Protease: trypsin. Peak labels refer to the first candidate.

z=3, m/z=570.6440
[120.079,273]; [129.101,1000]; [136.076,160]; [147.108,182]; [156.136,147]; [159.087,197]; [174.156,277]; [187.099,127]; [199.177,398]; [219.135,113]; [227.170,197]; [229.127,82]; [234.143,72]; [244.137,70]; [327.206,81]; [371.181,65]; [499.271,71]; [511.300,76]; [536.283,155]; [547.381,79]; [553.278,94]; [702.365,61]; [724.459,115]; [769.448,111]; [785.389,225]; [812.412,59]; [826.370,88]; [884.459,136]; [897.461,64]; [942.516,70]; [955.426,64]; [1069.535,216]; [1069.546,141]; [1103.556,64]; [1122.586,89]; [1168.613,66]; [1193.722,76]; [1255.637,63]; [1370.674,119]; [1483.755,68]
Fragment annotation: y1-H2O at 129.101, a2 at 199.177, y2 at 234.143, y8 at 785.389, y9 at 884.459, y11 at 1069.535, y12 at 1168.613, y13 at 1255.637, y14 at 1370.674, y15 at 1483.755
Ranking: {"LLIDSVGQVGSHAQASK": 0.99}
Mods: none | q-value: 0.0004 | Precursor neutral mass: 1708.910 Da | Residues whose order the peaks leave open: G7-Q8, G10-A15, S16-K17